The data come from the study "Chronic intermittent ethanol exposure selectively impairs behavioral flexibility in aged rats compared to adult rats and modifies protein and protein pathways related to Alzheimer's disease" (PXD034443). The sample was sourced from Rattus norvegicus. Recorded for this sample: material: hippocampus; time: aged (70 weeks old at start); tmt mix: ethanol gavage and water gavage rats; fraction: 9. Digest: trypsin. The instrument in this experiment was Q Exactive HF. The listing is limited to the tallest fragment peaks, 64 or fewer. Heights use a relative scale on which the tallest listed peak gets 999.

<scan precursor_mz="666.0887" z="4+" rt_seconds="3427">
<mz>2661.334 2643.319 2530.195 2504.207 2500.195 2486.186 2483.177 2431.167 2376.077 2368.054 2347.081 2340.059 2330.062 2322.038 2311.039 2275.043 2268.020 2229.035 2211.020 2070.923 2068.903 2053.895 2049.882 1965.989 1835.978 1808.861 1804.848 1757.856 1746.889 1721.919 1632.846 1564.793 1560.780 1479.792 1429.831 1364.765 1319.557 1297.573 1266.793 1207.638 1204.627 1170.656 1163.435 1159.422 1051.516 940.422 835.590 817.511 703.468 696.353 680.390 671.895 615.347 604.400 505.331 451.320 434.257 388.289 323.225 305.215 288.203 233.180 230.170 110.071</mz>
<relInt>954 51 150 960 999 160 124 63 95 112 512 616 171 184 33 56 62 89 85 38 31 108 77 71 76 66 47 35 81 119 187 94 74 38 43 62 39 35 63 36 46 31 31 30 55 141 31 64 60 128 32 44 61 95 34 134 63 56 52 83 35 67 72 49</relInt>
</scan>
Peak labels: intact tag at 305.215; b1 at 434.257; y1 at 451.320; y3 at 680.390; b3 at 696.353; b5 at 940.422; b8 at 1297.573; y6 at 1364.765; y7 at 1479.792; y9 at 1721.919; y11 at 1965.989; b13 at 2211.020; precursor at 2661.334
Candidates, best first:
1) (+304.21)-EFDEDLEDK(+304.21)TENDK(+304.21) with a sodium ion in place of a proton (+21.982 Da); the site is not settled | 40%
2) another sequence or form | 60%
Observed mass: 2660.326 Da